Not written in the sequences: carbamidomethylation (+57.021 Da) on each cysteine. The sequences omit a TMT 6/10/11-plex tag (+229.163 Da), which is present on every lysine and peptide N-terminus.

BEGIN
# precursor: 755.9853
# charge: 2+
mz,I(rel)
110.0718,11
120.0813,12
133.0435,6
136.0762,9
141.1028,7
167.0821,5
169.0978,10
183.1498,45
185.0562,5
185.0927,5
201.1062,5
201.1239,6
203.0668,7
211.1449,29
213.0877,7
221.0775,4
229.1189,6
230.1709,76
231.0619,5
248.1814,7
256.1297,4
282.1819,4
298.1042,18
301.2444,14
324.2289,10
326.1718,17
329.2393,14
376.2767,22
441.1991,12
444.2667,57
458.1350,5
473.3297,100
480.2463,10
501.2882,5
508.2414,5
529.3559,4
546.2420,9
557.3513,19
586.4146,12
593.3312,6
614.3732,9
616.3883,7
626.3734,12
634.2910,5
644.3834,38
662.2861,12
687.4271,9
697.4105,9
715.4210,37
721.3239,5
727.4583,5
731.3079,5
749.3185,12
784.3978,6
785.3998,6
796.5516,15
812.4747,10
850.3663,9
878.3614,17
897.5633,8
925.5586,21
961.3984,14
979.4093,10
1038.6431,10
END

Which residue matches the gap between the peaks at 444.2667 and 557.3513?
That is a gap of 113.0846, so it matches leucine or isoleucine (L/I) (residue mass 113.0841).

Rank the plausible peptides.
VN(+0.98)LSAPLLPK
Certainty: high

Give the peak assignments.
141.1028 (internal AP-CO) | 169.0978 (internal AP) | 183.1498 (internal PL-CO) | 201.1239 (internal LS) | 211.1449 (internal PL) | 229.1189 (internal N(+0.98)L) | 230.1709 (whole tag) | 256.1297 (internal SAP) | 282.1819 (internal APL) | 301.2444 (a1) | 324.2289 (internal PLL) | 329.2393 (b1) | 376.2767 (y1) | 444.2667 (b2) | 473.3297 (y2) | 529.3559 (a3) | 557.3513 (b3) | 586.4146 (y3) | 616.3883 (a4) | 626.3734 (b4-H2O) | 644.3834 (b4) | 687.4271 (a5) | 697.4105 (b5-H2O) | 715.4210 (b5) | 796.5516 (y5) | 812.4747 (b6) | 897.5633 (a7) | 925.5586 (b7) | 1038.6431 (b8)

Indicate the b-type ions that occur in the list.
b1, b2, b3, b4, b5, b6, b7 and b8.

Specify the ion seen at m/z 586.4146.
m/z 586.4146: y3, the last 3 residues (LPK), charge 1+.

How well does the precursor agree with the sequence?
The expected m/z is 755.9841, making the error +1.6 ppm.

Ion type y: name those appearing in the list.
y1, y2, y3 and y5.